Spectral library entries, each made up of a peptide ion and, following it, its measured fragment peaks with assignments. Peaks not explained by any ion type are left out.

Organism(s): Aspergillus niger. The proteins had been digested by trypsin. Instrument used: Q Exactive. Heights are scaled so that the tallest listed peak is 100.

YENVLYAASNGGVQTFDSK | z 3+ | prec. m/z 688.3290
147.112 16.3 "y1"
157.096 6.1 "int GV"
184.073 23.9 "int SN-H2O"
185.164 11.5 "int VL-CO"
186.123 36.6 "int NV-CO"
202.083 20.8 "int SN"
207.112 24.2 "int YA-CO"
212.103 24.3 "int QT-H2O"
213.158 7.0 "int VL"
214.118 24.5 "int NV"
216.134 18.9 "y2-H2O"
221.128 13.9 "int TF-CO"
226.081 7.3 "int EN-H2O"
229.093 16.6 "int NGG"
230.113 14.8 "int QT"
234.144 100.0 "y2"
235.108 21.0 "int YA"
244.092 16.6 "int EN"
249.122 13.7 "int TF"
249.159 23.3 "int LY-CO"
263.100 12.5 "int FD"
265.117 53.5 "a2"
277.152 24.6 "int LY"
293.112 72.2 "b2"
325.150 14.0 "int ENV-H2O"
327.202 25.2 "int NVL"
343.161 20.9 "int ENV"
348.191 6.0 "int LYA"
349.169 37.8 "y3"
364.149 6.0 "int TFD"
407.154 68.9 "b3"
478.230 26.9 "y4-H2O"
492.204 6.9 "int QTFD"
496.240 36.5 "y4"
506.224 32.7 "b4"
597.287 71.1 "y5"
619.304 18.9 "b5"
707.336 26.2 "y6-H2O"
708.321 44.4 "y6-NH3"
725.344 32.9 "y6"
782.365 11.9 "b6"
824.410 16.8 "y7"
881.435 18.5 "y8"
938.455 33.4 "y9"
1122.496 6.0 "y11-NH3"
Confidence: 99%

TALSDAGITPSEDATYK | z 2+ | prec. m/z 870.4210
129.102 15.1 "y1-H2O"
136.075 19.8 "Y immonium"
145.097 63.5 "a2"
147.112 12.0 "y1"
155.081 9.8 "b2-H2O"
171.112 8.8 "int GI"
173.092 96.9 "b2"
185.091 10.6 "int PS"
199.107 11.9 "int TP"
201.123 19.5 "int LS"
215.138 9.5 "int IT"
272.159 11.7 "int ALS"
274.102 9.0 "int SDA"
286.174 17.7 "b3"
296.123 9.9 "int PSE-H2O"
298.139 13.5 "int LSD-H2O"
310.175 15.2 "y2"
314.134 12.2 "int PSE"
316.150 14.3 "int LSD"
331.124 11.9 "int SDAG"
355.197 11.6 "b4-H2O"
411.223 23.9 "y3"
429.159 36.8 "int PSED"
470.222 14.1 "b5-H2O"
482.259 31.4 "y4"
500.194 17.8 "int PSEDA"
541.259 11.8 "b6-H2O"
597.286 23.1 "y5"
601.246 19.9 "int PSEDAT"
726.328 13.0 "y6"
813.359 11.4 "y7"
910.411 100.0 "y8"
1011.457 55.2 "y9"
1124.537 11.8 "y10"
1181.570 26.3 "y11"
1252.605 12.4 "y12"
Confidence: 99%

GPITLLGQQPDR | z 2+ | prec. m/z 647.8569
101.071 11.0 "Q immonium"
112.087 4.4 "R-NH3 immonium"
127.086 73.0 "a2"
155.081 100.0 "b2"
175.119 56.1 "y1"
183.149 36.9 "int PI-CO"
187.143 18.4 "int IT-CO"
211.143 5.0 "int PI"
215.138 13.6 "int IT"
240.170 19.6 "a3"
250.153 4.4 "b3-H2O"
268.166 12.6 "b3"
273.117 4.3 "y2-NH3"
294.179 11.6 "int PIT-H2O"
299.170 4.6 "int LGQ"
312.191 13.9 "int PIT"
351.201 22.3 "b4-H2O"
369.211 13.6 "b4"
370.170 27.6 "y3-NH3"
387.200 20.8 "y3"
464.284 5.5 "b5-H2O"
515.253 4.9 "y4"
683.311 4.8 "y6-NH3"
700.333 86.8 "y6"
796.390 8.7 "y7-NH3"
813.418 81.8 "y7"
926.499 31.6 "y8"
1027.549 55.5 "y9"
1140.625 11.1 "y10"
Confidence: 99%

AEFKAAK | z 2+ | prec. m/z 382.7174
84.045 23.1 "E-H2O immonium"
84.081 87.5 "K-NH3 immonium"
102.055 43.4 "E immonium"
120.081 37.1 "F immonium"
129.102 100.0 "y1-H2O"
130.086 26.0 "y1-NH3"
147.112 28.8 "y1"
173.092 76.6 "a2"
200.138 8.3 "y2-H2O"
201.086 22.7 "b2"
218.149 19.2 "y2"
271.176 7.0 "y3-H2O"
282.678 3.7 "y5++"
289.186 39.0 "y3"
338.194 11.3 "y6-H2O++"
347.206 11.8 "int FKA"
399.272 6.0 "y4-H2O"
417.280 13.5 "y4"
418.244 4.6 "int FKAA"
458.237 7.3 "b4-H2O"
564.348 8.2 "y5"
Confidence: 98%